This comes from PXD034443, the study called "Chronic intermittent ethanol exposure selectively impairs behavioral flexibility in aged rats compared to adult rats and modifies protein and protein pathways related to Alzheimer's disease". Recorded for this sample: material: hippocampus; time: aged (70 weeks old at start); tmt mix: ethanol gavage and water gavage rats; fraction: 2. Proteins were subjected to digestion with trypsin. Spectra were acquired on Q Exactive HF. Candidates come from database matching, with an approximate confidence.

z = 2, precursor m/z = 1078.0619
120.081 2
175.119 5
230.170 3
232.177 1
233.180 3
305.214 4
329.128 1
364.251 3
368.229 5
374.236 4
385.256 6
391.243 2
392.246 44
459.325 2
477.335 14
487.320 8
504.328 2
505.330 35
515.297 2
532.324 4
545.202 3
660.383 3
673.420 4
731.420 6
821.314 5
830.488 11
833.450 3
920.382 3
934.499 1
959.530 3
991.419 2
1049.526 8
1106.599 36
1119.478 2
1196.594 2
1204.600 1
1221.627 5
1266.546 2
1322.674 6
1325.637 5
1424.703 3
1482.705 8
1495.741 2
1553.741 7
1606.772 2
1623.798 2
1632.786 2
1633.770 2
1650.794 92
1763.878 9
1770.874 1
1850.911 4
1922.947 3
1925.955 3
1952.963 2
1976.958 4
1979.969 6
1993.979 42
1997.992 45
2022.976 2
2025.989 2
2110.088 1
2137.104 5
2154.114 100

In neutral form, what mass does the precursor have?
Multiplying (m/z − 1.00728) by 2 gives a neutral mass of 2154.109 Da.

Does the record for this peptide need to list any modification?
Yes: a TMTpro tag on the N-terminus and carbamidomethylation on C5.

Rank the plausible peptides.
#1 [TMTpro]-SIPAC[Carbamidomethyl]TDFEVAQFPLR, probability 99%

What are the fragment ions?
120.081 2 Imm-F
175.119 5 y1
230.170 3 ?
232.177 1 ?
233.180 3 ?
305.214 4 cleaved tag
329.128 1 int(PAC[Carbamidomethyl])
364.251 3 a1
368.229 5 y3-NH3
374.236 4 ?
385.256 6 y3
391.243 2 ?
392.246 44 b1
459.325 2 ?
477.335 14 a2
487.320 8 b2-H2O
504.328 2 ?
505.330 35 b2
515.297 2 y4-NH3
532.324 4 y4
545.202 3 int(PAC[Carbamidomethyl]TD)
660.383 3 y5
673.420 4 b4
731.420 6 y6
821.314 5 ?
830.488 11 y7
833.450 3 b5
920.382 3 ?
934.499 1 b6
959.530 3 y8
991.419 2 ?
1049.526 8 b7
1106.599 36 y9
1119.478 2 ?
1196.594 2 b8
1204.600 1 y10-NH3
1221.627 5 y10
1266.546 2 ?
1322.674 6 y11
1325.637 5 b9
1424.703 3 b10
1482.705 8 y12
1495.741 2 b11
1553.741 7 y13
1606.772 2 b12-NH3
1623.798 2 b12
1632.786 2 y14-H2O
1633.770 2 y14-NH3
1650.794 92 y14
1763.878 9 y15
1770.874 1 b13
1850.911 4 b14-NH3
1922.947 3 ?
1925.955 3 ?
1952.963 2 ?
1976.958 4 ?
1979.969 6 ?
1993.979 42 ?
1997.992 45 ?
2022.976 2 ?
2025.989 2 ?
2110.088 1 ?
2137.104 5 ?
2154.114 100 ?

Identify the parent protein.
SPARC-like protein 1 (Sparcl1, P24054), residues 481 to 496.

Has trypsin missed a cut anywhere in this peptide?
None.

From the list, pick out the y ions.
y1, y3, y4, y5, y6, y7, y8, y9, y10, y11, y12, y13, y14 and y15.

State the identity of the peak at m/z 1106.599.
The peak at m/z 1106.599 is y9: the last 9 residues (FEVAQFPLR), charge 1+.